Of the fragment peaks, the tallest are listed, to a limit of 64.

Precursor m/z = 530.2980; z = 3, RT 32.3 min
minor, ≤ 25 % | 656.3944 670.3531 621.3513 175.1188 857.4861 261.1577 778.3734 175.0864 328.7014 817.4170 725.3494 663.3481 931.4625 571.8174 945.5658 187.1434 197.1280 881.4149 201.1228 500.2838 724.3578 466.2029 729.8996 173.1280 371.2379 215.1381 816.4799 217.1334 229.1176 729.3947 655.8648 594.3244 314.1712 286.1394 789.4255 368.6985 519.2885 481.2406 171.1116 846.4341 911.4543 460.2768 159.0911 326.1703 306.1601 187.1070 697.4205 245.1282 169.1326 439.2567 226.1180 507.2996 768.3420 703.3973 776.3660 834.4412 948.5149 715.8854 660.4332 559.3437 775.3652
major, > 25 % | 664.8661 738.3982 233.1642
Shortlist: {"LFSVERPAGLGSSLR": "99%"}
Modified residues: none
Chemical formula: C70H117N21O21
Calculated mass: 1587.8733 Da
Precursor mass error: -0.7 ppm
Bond coverage: 8 of 14
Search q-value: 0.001
Precursor neutral mass: 1587.872 Da
Order not fixed by the main ion series: P7-L10, G11-L14
Labelled peaks: 175.1188: y1 +R | 519.2885: y5 | 857.4861: y9 | 507.2996: y10++ +R | 571.8174: y11++ +E | 621.3513: y12++ +V | 664.8661: y13++ +S | 738.3982: y14++ +F | 261.1577: b2 +LF | 655.8648: y13-H2O++ | 729.3947: y14-H2O++ | 233.1642: a2 | 171.1116: internal GL | 173.1280: internal SL-CO | 187.1070: internal SV | 201.1228: internal SL | 226.1180: internal PAG | 229.1176: internal VE | 729.8996: y14-H2O++ 13C

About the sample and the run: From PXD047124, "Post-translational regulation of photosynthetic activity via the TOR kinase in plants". Material from Nicotiana benthamiana was analysed. Sample conditions: material: leaf; treatment: biotin labelling; time: 2 h; extract: streptavidin enrichment of biotinylated proteins. Cleavage enzyme: trypsin. MS/MS on Q Exactive, fragmentation by HCD.